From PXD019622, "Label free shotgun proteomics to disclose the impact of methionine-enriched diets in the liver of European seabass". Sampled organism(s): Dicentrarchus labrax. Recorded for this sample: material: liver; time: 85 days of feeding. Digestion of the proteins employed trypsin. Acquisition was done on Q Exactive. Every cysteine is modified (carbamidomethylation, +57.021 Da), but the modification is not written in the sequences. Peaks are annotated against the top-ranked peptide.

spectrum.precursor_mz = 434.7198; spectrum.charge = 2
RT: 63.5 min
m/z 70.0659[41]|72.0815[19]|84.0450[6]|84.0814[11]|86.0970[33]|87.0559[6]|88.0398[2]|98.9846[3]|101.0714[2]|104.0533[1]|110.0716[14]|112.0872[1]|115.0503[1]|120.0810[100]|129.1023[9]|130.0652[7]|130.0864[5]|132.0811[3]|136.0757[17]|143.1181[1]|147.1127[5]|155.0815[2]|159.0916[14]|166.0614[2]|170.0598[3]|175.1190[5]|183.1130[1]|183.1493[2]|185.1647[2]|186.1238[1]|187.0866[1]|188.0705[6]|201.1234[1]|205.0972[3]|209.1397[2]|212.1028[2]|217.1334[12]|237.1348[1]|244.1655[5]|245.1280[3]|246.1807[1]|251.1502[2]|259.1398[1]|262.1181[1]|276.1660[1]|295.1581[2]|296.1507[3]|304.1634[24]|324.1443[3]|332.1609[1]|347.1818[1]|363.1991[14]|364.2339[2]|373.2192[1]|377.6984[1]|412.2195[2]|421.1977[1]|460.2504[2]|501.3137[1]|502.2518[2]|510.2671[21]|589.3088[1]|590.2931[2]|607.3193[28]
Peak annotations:
175.1190 → y1
276.1660 → y2
363.1991 → y3
510.2671 → y4
607.3193 → y5
304.1634 → y5^2+
377.6984 → y6^2+
115.0503 → b2
262.1181 → b3
259.1398 → y2-NH3
589.3088 → y5-H2O
590.2931 → y5-NH3
295.1581 → y5-H2O^2+
87.0559 → a2
205.0972 → int GF
217.1334 → int FP-CO
245.1280 → int FP
332.1609 → int PFS
70.0659 → imm. P
112.0872 → imm. R-NH3
120.0810 → imm. F
Possible sequences:
1) GGFPFSTR	0.99
Molecular formula: C40H57N11O11
Theoretical neutral mass: 867.4239 Da
Mass error: +1.3 ppm
Explained intensity: 57%
Bond coverage: 6 of 7
From protein: Terpene cyclase/mutase family member (lss, A0A8C4I6W1)
Species: Dicentrarchus labrax
Observed mass: 867.425 Da
Residues whose order the peaks leave open: none